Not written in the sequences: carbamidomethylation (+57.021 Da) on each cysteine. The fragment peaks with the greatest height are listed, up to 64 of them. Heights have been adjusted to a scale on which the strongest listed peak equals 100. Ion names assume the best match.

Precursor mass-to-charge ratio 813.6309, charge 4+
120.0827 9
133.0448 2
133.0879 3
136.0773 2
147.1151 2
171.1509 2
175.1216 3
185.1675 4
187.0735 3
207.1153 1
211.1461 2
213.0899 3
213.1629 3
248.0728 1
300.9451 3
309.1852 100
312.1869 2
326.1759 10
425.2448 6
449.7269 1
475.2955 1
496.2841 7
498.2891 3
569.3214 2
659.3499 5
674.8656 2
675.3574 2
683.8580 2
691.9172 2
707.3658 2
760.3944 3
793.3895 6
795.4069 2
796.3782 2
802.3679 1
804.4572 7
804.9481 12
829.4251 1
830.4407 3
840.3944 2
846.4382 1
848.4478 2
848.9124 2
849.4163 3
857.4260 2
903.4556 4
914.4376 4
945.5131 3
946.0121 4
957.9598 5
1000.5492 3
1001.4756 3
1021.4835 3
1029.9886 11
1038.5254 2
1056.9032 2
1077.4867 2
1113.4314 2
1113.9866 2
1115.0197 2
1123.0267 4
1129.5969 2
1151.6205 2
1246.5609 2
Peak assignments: F immonium 120.0827, C(cam) immonium 133.0448, Y immonium 136.0773, y1 175.1216, b2 213.0899, b3 326.1759, b4 425.2448, b5 496.2841, y4 498.2891, y5 569.3214, b6 659.3499, y12^2+ 707.3658, b7 760.3944, y14^2+ 793.3895, y22^3+ 802.3679, b8-H2O 829.4251, y7 830.4407, y15-NH3^2+ 848.9124, y15-NH3^2+ iso1 849.4163, y15^2+ 857.4260, y16^2+ 914.4376, y17^2+ 957.9598, y9 1000.5492, y18^2+ 1001.4756, y19-NH3^2+ 1021.4835, y19^2+ 1029.9886, y21^2+ 1123.0267, y10 1129.5969, y23^2+ 1246.5609
Best candidate: DPIVAYTSCGEGSSNQGDFHEGINFASVHR (99%)
Mods: only the fixed ones | Monoisotopic mass: 3250.4374 Da | Matched intensity: 37% | Backbone bonds with an ion: 21 of 29 | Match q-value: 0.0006 | Observed mass: 3250.494 Da

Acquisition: Sample conditions: material: bacterial cells; medium: meat simulation medium; time: exponential growth phase. Proteolysis: trypsin. Precursors were fragmented using HCD; instrument: Q Exactive HF-X.